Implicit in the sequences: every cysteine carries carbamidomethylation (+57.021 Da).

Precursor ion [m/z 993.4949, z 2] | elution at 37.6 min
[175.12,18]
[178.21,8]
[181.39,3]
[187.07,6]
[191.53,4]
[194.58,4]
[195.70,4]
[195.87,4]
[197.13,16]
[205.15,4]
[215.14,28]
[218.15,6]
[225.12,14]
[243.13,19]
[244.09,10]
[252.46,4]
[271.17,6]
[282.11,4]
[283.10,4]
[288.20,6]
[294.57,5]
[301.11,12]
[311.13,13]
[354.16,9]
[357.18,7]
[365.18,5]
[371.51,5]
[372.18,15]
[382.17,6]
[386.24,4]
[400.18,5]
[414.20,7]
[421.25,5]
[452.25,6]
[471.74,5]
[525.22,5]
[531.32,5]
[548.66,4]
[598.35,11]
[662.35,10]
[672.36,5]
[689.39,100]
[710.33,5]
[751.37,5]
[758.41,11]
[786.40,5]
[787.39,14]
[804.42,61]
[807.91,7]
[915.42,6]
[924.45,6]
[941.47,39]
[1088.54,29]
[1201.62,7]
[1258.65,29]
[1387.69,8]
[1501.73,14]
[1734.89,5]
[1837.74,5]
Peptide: EIELNEGLFHN(+0.98)GTGSVIR (prob. 99%)
Modifications: deamidation on N11 | Chemical formula: C86H136N24O30 | Mass error: -5.1 ppm | Source protein: Methyltransferase type 11 (Fjoh_4631, A5FAZ6)
Ion assignments: {"y1": 175.12, "y2": 288.20, "y5": 531.32, "y7": 689.39, "y8": 804.42, "y9": 941.47, "y10": 1088.54, "y11": 1201.62, "y12": 1258.65, "y13": 1387.69, "y14": 1501.73, "y14++": 751.37, "y15++": 807.91, "b2": 243.13, "b3": 372.18, "y2-NH3": 271.17, "y7-NH3": 672.36, "y8-H2O": 786.40, "y8-NH3": 787.39, "y9-NH3": 924.45, "b2-H2O": 225.12, "b3-H2O": 354.16, "b6-H2O": 710.33, "a2": 215.14, "EG internal": 187.07, "NE internal": 244.09, "NEG-H2O internal": 283.10, "NEG internal": 301.11, "ELN internal": 357.18, "LNEG internal": 414.20}

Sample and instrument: The biological source of the sample is Flavobacterium johnsoniae UW101. The sample: strain: UW101; material: soluble fraction; extract: SDS-PAGE gel bands, trypsin digest. For digestion, trypsin was used. Recorded on Orbitrap Fusion Lumos.